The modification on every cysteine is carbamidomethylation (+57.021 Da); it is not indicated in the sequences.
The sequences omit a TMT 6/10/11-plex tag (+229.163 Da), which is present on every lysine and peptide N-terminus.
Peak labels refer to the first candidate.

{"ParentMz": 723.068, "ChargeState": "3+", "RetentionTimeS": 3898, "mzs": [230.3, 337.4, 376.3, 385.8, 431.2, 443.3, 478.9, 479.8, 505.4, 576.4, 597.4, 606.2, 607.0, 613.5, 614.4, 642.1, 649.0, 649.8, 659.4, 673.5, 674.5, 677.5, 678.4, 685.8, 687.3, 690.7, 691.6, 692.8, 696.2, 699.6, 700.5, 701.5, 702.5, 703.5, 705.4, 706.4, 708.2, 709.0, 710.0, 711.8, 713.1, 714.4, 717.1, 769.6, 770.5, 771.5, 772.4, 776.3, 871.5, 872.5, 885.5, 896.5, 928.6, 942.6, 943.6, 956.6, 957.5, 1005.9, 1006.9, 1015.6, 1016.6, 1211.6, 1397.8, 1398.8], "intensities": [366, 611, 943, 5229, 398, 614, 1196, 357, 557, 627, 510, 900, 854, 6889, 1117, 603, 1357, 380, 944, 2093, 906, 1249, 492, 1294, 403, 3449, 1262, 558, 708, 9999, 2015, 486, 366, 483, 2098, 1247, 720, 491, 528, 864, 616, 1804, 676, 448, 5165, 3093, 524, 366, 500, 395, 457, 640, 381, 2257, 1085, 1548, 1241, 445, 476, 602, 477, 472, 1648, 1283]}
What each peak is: 376.3 is y1 +K, 505.4 is y2 +E, 576.4 is y3 +A, 673.5 is y4 +P, 337.4 is y4^2, 770.5 is y5 +P, 385.8 is y5^2, 871.5 is y6 +T, 942.6 is y7 +A, 1211.6 is y10 +PGD, 606.2 is y10^2, 642.1 is y11^2 +A, 677.5 is y12^2 +A, 885.5 is b6, 443.3 is b6^2, 956.6 is b7 +A, 478.9 is b7^2, 613.5 is b10^2 +PGD, 649.0 is b11^2 +A, 1397.8 is b12 +T, 699.6 is b12^2, 896.5 is b16^2, 597.4 is y10-H2O^2, 928.6 is a7, 674.5 is y4 13C, 771.5 is y5 13C, 943.6 is y7 13C, 1398.8 is b12 13C
ID: RQSNVAAPGDATPPAEK (99%)
Formula: C87[13C]8H157N25[15N]2O30 | Theoretical neutral mass: 2166.1799 Da | Backbone bonds with an ion: 10 of 16 | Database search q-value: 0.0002 | Protein match: Serine/threonine-protein phosphatase 1 regulatory subunit 10 (PPP1R10, Q96QC0) | Neutral mass: 2166.182 Da

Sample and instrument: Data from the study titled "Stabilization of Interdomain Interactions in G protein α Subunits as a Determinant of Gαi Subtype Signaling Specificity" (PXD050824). Organism(s): Homo sapiens. Enzymatic digestion was performed using trypsin. For these measurements the instrument was Orbitrap Fusion and fragmentation was done by CID. MS2 resolution: low (0.5 m/z tolerance).